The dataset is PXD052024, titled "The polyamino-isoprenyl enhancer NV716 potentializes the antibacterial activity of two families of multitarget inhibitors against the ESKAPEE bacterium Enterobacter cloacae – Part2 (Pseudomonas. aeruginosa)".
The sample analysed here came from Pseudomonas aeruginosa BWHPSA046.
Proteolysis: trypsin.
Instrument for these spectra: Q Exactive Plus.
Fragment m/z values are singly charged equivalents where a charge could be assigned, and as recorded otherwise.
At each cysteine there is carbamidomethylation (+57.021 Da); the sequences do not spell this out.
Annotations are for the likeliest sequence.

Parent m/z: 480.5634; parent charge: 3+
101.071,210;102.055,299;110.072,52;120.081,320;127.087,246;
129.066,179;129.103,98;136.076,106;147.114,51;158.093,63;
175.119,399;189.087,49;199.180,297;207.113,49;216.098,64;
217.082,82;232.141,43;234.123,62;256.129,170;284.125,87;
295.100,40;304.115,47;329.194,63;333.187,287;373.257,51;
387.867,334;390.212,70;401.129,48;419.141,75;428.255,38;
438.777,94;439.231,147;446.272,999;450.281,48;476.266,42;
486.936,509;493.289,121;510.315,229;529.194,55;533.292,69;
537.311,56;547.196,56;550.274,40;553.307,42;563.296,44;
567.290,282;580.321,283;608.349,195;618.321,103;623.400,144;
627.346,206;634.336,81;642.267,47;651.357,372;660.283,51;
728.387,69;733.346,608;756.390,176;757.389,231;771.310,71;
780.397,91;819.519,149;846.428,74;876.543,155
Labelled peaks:
  175.119 y1 +R
  493.289 y3 +FK[Carbamyl]
  580.321 y4 +S
  651.357 y5 +A
  780.397 y6 +E
  129.066 b2 +GA
  216.098 b3 +S
  547.196 b6 +ESD
  660.283 b7 +L
  158.093 y1-NH3
  329.194 y2-NH3
  476.266 y3-NH3
  563.296 y4-NH3
  634.336 y5-NH3
  529.194 b6-H2O
  642.267 b7-H2O
  771.310 b8-H2O
  101.071 a2
  304.115 SES internal
  419.141 SESD internal
  102.055 E immonium
  120.081 F immonium
Candidate: GASESDLEASFK[Carbamyl]R
Reliability: 0.90
Modified residues: carbamylation on K12
Molecular formula: C59H94N18O24
Calculated mass: 1438.6688 Da
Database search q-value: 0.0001
Observed mass: 1438.668 Da
Residues whose order the peaks leave open: G1-A2, E4-D6, F11-K12